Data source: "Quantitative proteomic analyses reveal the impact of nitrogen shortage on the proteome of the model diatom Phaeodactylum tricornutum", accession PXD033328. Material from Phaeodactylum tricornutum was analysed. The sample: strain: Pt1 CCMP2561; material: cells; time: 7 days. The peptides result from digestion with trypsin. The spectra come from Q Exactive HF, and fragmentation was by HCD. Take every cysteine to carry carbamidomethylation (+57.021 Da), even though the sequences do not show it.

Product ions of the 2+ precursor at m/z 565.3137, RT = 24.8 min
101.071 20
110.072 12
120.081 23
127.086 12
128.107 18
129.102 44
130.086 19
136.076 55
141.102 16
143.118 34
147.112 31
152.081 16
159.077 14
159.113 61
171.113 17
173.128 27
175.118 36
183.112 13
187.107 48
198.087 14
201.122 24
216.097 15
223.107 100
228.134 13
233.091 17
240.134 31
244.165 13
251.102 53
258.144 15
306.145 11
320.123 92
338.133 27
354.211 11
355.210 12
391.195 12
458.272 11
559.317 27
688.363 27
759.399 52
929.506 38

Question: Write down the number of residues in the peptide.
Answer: 11 residues long.

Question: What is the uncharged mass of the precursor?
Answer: The expression (m/z − 1.00728) × 2 evaluates to 1128.613 Da.

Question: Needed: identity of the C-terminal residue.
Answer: That is arginine (R).

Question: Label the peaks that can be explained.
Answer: {"173.13": "a_2", "175.12": "y_1", "183.11": "b_2-18", "201.12": "b_2", "240.13": "b_3-18", "258.14": "b_3", "354.21": "y_3-17", "458.27": "y_4", "559.32": "y_5", "688.36": "y_6", "759.40": "b_8", "929.51": "y_9"}

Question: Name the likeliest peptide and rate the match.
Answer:
  VTGLAETSPVR (confidence 99%)

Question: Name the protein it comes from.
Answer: proline--tRNA ligase (PHATRDRAFT_43097, B7FQL7), residues 185 to 195.

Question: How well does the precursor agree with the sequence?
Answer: Calculation gives m/z 565.3142, hence an error of -0.9 ppm.